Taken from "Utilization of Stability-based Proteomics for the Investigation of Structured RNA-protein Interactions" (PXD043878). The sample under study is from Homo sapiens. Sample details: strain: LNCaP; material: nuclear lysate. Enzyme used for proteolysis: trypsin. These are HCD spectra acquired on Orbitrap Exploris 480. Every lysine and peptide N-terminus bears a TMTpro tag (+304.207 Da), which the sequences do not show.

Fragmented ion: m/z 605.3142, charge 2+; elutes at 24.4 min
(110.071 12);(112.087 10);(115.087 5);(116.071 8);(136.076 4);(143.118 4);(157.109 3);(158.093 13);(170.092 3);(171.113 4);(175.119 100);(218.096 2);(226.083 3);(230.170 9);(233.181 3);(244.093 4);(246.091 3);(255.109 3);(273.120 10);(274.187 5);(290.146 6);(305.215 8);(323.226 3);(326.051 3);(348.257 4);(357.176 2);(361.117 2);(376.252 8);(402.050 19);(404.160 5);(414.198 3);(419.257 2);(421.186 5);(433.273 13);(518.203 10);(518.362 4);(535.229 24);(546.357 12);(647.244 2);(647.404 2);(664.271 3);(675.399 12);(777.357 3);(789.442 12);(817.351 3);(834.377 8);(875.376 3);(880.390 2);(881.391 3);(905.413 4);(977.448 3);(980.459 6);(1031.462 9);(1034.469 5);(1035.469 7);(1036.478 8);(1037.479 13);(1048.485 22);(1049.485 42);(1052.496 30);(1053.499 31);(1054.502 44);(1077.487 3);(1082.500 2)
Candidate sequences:
  AGLENMDR (confidence 0.99)
PTMs: only the fixed ones; Elemental formula: C43[13C]7H85N13[15N]2O17S; Calculated monoisotopic mass: 1208.6144 Da; Backbone bonds with an ion: 7 of 7; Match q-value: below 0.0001; Order taken from the database: none
Assigned peaks: 175.119 = y1, 290.146 = y2, 421.186 = y3, 535.229 = y4, 664.271 = y5, 777.357 = y6, 834.377 = y7, 376.252 = b1, 433.273 = b2, 546.357 = b3, 675.399 = b4, 789.442 = b5, 157.109 = y1-H2O, 158.093 = y1-NH3, 273.120 = y2-NH3, 404.160 = y3-NH3, 518.203 = y4-NH3, 647.244 = y5-NH3, 817.351 = y7-NH3, 348.257 = a1, 518.362 = a3, 647.404 = a4, 143.118 = internal GL-CO, 171.113 = internal GL, 218.096 = internal NM-CO, 226.083 = internal EN-H2O, 244.093 = internal EN, 246.091 = internal NM, 357.176 = internal LEN, 361.117 = internal NMD, 414.198 = internal GLEN, 112.087 = R-NH3 immonium, 305.215 = tag ion